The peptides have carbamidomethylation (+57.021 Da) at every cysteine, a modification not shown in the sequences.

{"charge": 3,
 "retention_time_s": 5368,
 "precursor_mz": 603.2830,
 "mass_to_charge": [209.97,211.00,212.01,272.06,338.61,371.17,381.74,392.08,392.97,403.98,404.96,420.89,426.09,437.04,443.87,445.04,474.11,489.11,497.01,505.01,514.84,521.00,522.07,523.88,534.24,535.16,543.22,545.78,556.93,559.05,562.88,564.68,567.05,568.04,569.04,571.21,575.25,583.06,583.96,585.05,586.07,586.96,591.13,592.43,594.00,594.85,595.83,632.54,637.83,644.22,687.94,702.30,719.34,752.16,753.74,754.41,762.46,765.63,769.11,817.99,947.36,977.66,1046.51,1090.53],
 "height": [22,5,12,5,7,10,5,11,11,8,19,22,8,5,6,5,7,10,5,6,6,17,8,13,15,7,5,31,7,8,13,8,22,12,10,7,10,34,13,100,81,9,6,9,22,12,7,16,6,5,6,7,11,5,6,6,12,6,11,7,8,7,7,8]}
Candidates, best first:
1. (ac)-MQNEVGDMVDLYVPR: 0.99
Modified residues: acetylation on the N-terminus | Share of listed intensity explained: 23% | Measured neutral mass: 1806.827 Da
What each peak is: 272.06 (y2 +PR); 371.17 (y3 +V); 534.24 (y4 +Y); 762.46 (y6 +DL); 381.74 (y6 2+); 497.01 (y8 2+ +MV); 583.06 (y10 2+ +GD); 632.54 (y11 2+ +V); 753.74 (y13 2+ +NE); 644.22 (b5); 947.36 (b8 +GDM); 474.11 (b8 2+); 1046.51 (b9 +V); 523.88 (b9 2+); 637.83 (b11 2+ +DL); 719.34 (b12 2+ +Y); 769.11 (b13 2+ +V); 514.84 (b9-H2O 2+); 535.16 (y4 isotope)

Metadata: The peptides result from digestion with trypsin. Method used for fragmentation: CID. Low-resolution MS/MS; allow 0.5 m/z on fragment masses.